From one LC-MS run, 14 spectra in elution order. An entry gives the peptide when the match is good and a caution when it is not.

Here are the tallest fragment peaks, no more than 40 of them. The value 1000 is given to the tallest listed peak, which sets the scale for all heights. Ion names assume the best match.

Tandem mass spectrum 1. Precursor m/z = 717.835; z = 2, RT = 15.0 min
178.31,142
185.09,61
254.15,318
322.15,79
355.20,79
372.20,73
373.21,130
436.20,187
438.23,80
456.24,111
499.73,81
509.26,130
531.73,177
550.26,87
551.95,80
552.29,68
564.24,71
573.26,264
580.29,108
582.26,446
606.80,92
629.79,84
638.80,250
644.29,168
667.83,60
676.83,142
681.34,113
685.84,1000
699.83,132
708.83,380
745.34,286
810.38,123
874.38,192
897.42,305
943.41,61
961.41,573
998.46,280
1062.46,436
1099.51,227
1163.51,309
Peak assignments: y2 (322.15); y3 (436.20); y4 (573.26); y5 (644.29); y6 (745.34); y7 (874.38); y8 (961.41); y9 (1062.46); y9^2 (531.73); y10 (1163.51); y10^2 (582.26); y11^2 (638.80); b4 (373.21); y3-CH4SO (372.20); y4-CH4SO (509.26); y5-CH4SO (580.29); y6-CH4SO (681.34); y8-CH4SO (897.42); y8-H2O (943.41); y9-CH4SO (998.46); y9-CH4SO^2 (499.73); y10-CH4SO (1099.51); y10-CH4SO^2 (550.26); y11-CH4SO^2 (606.80); y11-H2O^2 (629.79); b3-H2O (254.15); b4-H2O (355.20); b5-H2O (456.24); precursor-CH4SO^2 (685.84); precursor-H2O^2 (708.83)
Plausible peptides:
1. GTLTTSETAHNM(+15.99)R - very strong
Mods: oxidation on M12
Calculated monoisotopic mass: 1433.6569 Da
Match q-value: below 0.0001
Stretches of unproven order: G1-T2, M12-R13

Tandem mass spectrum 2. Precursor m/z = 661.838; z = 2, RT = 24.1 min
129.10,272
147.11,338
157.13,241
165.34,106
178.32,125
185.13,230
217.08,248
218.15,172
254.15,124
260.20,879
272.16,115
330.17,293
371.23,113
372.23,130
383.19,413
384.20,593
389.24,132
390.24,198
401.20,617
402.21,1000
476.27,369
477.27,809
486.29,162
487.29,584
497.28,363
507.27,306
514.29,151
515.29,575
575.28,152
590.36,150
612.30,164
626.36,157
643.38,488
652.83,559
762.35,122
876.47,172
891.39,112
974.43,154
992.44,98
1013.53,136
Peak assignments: y1 (147.11); y2 (218.15); y8 (876.47); y9 (1013.53); y9^2 (507.27); y11^2 (612.30); b7 (762.35); b8 (891.39); b9 (992.44); y10-NH3^2 (575.28); b9-H2O (974.43); a2 (129.10); precursor-H2O^2 (652.83); int VET (330.17)
Plausible peptides:
1. VGH(+15.99)HSEVETLAK - moderate

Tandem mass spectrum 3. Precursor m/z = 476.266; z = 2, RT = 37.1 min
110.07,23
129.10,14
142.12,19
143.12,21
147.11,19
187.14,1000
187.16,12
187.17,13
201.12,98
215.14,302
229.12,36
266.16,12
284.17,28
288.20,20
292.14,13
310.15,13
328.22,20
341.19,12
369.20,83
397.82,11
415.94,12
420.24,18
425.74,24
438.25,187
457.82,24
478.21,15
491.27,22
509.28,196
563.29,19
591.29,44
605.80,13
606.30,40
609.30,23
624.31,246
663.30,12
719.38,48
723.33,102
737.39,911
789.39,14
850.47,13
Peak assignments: y1 (147.11); y2 (284.17); y3 (341.19); y4 (438.25); y5 (509.28); y6 (624.31); y7 (737.39); y7^2 (369.20); y8 (850.47); y8^2 (425.74); b2 (215.14); b3 (328.22); y1-H2O (129.10); y2-H2O (266.16); y4-H2O (420.24); y6-H2O (606.30); y7-H2O (719.38); a2 (187.14); int LD-CO (201.12); int LD (229.12); int PGH (292.14); imm(H) (110.07)
Plausible peptides:
1. TILDAPGHK - strong
2. TLLDAPGHK - very weak
Mods: none
Calculated monoisotopic mass: 950.5185 Da
Stretches of unproven order: none

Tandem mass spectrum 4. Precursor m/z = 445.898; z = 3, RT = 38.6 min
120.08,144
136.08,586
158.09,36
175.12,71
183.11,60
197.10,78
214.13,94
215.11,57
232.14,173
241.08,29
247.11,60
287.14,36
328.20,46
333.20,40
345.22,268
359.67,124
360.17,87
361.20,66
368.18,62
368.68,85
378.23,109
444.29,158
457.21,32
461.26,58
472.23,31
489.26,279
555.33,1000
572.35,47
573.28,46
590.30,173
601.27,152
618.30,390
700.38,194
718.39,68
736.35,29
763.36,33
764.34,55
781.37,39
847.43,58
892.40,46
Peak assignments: y1 (175.12); y2 (232.14); y3 (345.22); y4 (444.29); y5 (555.33); y6 (718.39); y7 (847.43); b2 (214.13); b3 (361.20); b4 (489.26); b5 (618.30); b6 (781.37); b7 (892.40); y1-NH3 (158.09); y2-NH3 (215.11); y3-NH3 (328.20); b2-NH3 (197.10); b4-NH3 (472.23); b5-NH3 (601.27); b6-H2O (763.36); b6-NH3 (764.34); a3 (333.20); a4 (461.26); a5 (590.30); imm(F) (120.08); imm(Y) (136.08)
Plausible peptides:
1. GRFQEYQ(-17.03)VIGR - moderate

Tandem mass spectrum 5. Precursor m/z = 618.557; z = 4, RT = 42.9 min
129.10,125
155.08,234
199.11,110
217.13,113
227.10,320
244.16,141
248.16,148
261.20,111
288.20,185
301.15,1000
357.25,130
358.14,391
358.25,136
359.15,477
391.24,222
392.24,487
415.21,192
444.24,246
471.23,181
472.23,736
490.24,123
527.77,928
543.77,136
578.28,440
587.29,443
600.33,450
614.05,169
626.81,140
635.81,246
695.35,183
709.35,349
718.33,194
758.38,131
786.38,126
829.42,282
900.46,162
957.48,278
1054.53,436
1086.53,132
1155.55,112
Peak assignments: y2 (288.20); y8 (758.38); y9 (829.42); y9^2 (415.21); y10 (900.46); y11 (957.48); y12 (1054.53); y12^2 (527.77); b6 (718.33); b10 (1086.53); b10^2 (543.77); b11^2 (587.29); b12^2 (635.81); b13^2 (709.35); b15^2 (786.38); y6-NH3^2 (301.15); b11-H2O (1155.55); b11-H2O^2 (578.28); b12-H2O^2 (626.81); precursor-H2O^4 (614.05); int PG (155.08); int PT (199.11)
Plausible peptides:
1. VETHNHPTAVSPFPGAAT(-18.01)GSGGEIR - very weak
2. VETHNHPTAVSPFPGAATGS(-18.01)GGEIR - very weak
3. VETHNHPTAVSPFPGAATGSGGE(-18.01)IR - very weak

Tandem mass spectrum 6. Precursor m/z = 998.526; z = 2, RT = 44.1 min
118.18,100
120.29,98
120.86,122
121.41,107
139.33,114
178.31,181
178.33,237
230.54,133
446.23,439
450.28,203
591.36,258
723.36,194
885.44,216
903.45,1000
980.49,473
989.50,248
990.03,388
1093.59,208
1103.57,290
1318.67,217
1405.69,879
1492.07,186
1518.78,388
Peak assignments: y4 (446.23); y9 (903.45); y11 (1103.57); y13 (1318.67); y14 (1405.69); y15 (1518.78); y17^2 (885.44); b5 (591.36)
Plausible peptides:
1. LINHLSSQSLPSSSVPSSR - strong
Mods: none
Calculated monoisotopic mass: 1995.0385 Da
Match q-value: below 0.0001
Stretches of unproven order: N3-H4, S7-Q8, S9-L10, P11-V15, P16-R19

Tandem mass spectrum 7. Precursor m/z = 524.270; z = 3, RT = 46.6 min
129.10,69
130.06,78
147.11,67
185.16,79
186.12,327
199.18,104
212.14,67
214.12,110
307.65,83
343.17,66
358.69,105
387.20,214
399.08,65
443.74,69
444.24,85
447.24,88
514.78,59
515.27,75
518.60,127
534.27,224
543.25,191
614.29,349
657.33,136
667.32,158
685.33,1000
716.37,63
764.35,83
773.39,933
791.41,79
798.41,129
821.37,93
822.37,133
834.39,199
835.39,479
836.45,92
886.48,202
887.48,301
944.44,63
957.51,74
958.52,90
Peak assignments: y1 (147.11); y4 (447.24); y5 (534.27); y7 (716.37); y7^2 (358.69); y8 (773.39); y8^2 (387.20); y9 (886.48); y9^2 (443.74); y10 (957.51); y11^2 (514.78); b4 (543.25); b5 (614.29); b5^2 (307.65); b6 (685.33); b6^2 (343.17); b7 (798.41); y1-H2O (129.10); b6-H2O (667.32); a6 (657.33)
Plausible peptides:
1. ERQEAAIGS(-18.01)LSGGWK - strong
Mods: dehydration on S9
Calculated monoisotopic mass: 1569.7900 Da
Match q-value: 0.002
Stretches of unproven order: E1-E4, S9-L10, G12-W14

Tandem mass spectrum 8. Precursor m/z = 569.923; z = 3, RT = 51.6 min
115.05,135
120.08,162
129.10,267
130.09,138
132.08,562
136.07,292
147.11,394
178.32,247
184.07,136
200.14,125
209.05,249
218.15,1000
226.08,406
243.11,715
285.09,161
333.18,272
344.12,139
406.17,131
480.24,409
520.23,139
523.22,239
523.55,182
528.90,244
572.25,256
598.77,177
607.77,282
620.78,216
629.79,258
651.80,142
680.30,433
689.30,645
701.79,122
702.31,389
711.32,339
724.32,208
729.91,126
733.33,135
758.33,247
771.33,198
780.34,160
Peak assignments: no ion series assigned
Plausible peptides: unidentified

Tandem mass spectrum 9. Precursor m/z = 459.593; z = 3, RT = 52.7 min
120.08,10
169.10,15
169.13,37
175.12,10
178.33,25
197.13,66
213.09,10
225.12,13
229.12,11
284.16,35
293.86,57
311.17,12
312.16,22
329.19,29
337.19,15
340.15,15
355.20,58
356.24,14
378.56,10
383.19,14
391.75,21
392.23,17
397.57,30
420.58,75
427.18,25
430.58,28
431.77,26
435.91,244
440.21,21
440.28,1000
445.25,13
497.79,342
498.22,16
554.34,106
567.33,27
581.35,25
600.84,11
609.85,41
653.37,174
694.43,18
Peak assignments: y1 (175.12); y3 (329.19); y6^2 (356.24); y7^2 (391.75); y8^2 (440.28); y9^2 (497.79); y10^2 (554.34); y11^3 (397.57); y12^2 (653.37); y12^3 (435.91); b5 (498.22); y5-NH3 (581.35); y6-NH3 (694.43); y8-NH3^2 (431.77); int PA (169.10); int T(-18.01)L-CO (169.13); int T(-18.01)L (197.13); int DP (213.09); int LD (229.12); int DT(-18.01)L (312.16); int DT(-18.01)LD (427.18)
Plausible peptides:
1. ADT(-18.01)LDPALLRPGR - weak
2. AD(-18.01)TLDPALLRPGR - weak

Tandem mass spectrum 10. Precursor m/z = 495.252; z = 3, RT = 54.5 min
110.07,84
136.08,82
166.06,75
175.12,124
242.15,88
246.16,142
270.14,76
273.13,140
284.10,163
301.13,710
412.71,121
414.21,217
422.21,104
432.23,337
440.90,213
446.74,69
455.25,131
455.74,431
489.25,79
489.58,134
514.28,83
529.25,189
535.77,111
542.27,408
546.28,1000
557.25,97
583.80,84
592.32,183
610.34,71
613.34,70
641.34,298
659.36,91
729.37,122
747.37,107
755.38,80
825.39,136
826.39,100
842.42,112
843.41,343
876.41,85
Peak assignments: no ion series assigned
Plausible peptides: unassigned

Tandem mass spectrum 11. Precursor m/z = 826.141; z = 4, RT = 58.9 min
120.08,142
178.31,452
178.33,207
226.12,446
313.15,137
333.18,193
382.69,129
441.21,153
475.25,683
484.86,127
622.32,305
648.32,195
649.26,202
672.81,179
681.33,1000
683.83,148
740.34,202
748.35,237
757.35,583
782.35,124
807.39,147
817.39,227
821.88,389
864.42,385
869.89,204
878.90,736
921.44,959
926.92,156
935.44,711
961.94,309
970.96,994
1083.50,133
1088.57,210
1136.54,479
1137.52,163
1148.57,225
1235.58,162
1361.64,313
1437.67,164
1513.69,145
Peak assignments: y5 (475.25); y6 (622.32); y8 (807.39); y9 (864.42); y10 (921.44); y12 (1136.54); y14 (1361.64); y14^2 (681.33); b11 (1148.57); b12^2 (648.32); b13 (1513.69); b13^2 (757.35); b14^2 (821.88); b15^2 (878.90); b16^2 (935.44); b17^2 (970.96); b19^2 (1083.50); y14-NH3^2 (672.81); b13-H2O^2 (748.35); b15-H2O^2 (869.89); b16-NH3^2 (926.92); b17-H2O^2 (961.94); int PQ (226.12); int PQS (313.15); int PQSQ (441.21); imm(F) (120.08)
Plausible peptides:
1. FNGGGHINHTLFW(+31.99)ENLAPQSQGGGQFPSSGK - weak

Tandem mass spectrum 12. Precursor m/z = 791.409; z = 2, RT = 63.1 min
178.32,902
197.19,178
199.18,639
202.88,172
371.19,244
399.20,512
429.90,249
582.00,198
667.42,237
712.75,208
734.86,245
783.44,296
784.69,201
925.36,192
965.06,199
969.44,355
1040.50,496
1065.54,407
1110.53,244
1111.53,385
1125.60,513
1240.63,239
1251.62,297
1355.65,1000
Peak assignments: y3 (399.20); y7 (783.44); y11 (1125.60); y12 (1240.63); y13 (1355.65); y14^2 (734.86); a2 (199.18)
Plausible peptides:
1. ILDDGGDLTALVHDK - strong
Mods: none
Calculated monoisotopic mass: 1580.8046 Da
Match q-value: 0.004
Stretches of unproven order: G5-L8, T9-V12, H13-K15

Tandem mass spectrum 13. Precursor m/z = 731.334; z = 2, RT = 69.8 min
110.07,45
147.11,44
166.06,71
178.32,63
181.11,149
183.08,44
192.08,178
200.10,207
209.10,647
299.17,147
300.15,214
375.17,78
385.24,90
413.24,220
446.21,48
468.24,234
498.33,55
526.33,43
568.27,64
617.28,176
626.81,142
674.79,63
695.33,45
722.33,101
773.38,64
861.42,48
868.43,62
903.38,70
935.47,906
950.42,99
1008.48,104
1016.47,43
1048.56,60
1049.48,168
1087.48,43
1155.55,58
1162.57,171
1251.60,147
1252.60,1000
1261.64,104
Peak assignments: y1 (147.11); y2 (375.17); y3 (446.21); y7 (868.43); y9^2 (617.28); y10^2 (674.79); b7 (903.38); b8 (1016.47); precursor-H2O^2 (722.33); imm(H) (110.07)
Plausible peptides:
1. LDC(+125.05)HTAHIAC(+125.05)K - strong
Mods: N-ethylmaleimide on C3 and N-ethylmaleimide on C10
Calculated monoisotopic mass: 1460.6541 Da
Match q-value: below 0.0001
Stretches of unproven order: C3-H4, T5-H7

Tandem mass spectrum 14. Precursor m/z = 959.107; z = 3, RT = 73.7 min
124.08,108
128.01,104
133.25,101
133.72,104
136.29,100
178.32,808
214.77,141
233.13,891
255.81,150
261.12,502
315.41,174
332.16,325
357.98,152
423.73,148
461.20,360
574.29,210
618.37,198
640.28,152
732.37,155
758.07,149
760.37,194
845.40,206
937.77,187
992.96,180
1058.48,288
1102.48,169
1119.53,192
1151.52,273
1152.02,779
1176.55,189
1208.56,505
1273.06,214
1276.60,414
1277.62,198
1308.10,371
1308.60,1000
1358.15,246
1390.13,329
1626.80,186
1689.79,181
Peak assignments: y12 (1277.62); y15 (1689.79); y15^2 (845.40); y18^2 (992.96); y19^2 (1058.48); y20^2 (1151.52); y23^2 (1308.10); b2 (261.12); b3 (332.16); b4 (461.20); b5 (574.29); b6 (760.37); a2 (233.13); a6 (732.37); y23^2 isotope (1308.60)
Plausible peptides:
1. PYAELWMGTHPSC(+125.05)PSTLM(+15.99)ATGQDLK - strong
Mods: N-ethylmaleimide on C13 and oxidation on M18
Calculated monoisotopic mass: 2874.3027 Da
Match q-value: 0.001
Stretches of unproven order: P1-Y2, G8-H10, P11-C13, P14-K25

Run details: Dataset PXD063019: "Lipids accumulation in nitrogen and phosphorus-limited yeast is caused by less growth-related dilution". The study's record names Yarrowia lipolytica and Rhodotorula toruloides. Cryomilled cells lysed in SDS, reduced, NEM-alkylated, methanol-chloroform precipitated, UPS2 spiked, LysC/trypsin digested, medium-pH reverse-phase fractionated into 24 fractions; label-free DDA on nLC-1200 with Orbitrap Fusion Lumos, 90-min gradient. Protease used: trypsin. Fragmentation technique: HCD.